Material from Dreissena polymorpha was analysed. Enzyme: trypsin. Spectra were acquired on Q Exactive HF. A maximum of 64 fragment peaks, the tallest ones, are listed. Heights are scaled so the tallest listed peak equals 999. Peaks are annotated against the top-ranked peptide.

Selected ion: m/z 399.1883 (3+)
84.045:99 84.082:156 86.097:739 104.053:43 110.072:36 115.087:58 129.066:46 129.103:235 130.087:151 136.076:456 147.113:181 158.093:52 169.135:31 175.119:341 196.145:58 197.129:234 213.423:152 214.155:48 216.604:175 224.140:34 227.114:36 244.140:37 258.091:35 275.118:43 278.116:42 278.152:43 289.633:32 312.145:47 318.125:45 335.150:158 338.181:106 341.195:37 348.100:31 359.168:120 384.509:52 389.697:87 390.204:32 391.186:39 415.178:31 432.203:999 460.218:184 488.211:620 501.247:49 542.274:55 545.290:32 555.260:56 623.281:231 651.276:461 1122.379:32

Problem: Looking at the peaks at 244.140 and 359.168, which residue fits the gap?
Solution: They sit 115.028 apart, and that matches aspartate (D) (residue mass 115.027).

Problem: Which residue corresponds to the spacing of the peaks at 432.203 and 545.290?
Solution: Subtraction gives 113.087, which matches the residue mass of leucine or isoleucine (L/I) (113.084).

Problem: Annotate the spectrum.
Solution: y1 +R (175.119), y2 +C[Carbamidomethyl] (335.150), y3 +P (432.203), y3++ (216.604), y4 +L (545.290), b2 +SR (244.140), b3 +D (359.168), b4 +E (488.211), b5 +Y (651.276), y1-NH3 (158.093), y2-NH3 (318.125), y3-NH3 (415.178), b2-NH3 (227.114), a4 (460.218), a5 (623.281), int(PC[Carbamidomethyl]) (258.091), imm E-H2O (84.045), imm L/I (86.097), imm Y (136.076)

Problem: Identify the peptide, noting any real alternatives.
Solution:
* SRDEYLPC[Carbamidomethyl]R (confidence 99%)

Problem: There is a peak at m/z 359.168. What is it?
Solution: Identity of m/z 359.168: b3 - the first 3 residues (SRD), charge 1+.

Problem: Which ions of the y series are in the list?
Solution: y1, y2, y3 and y4.

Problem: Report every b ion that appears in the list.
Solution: b2, b3, b4 and b5.

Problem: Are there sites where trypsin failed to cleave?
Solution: missed=1; after R2.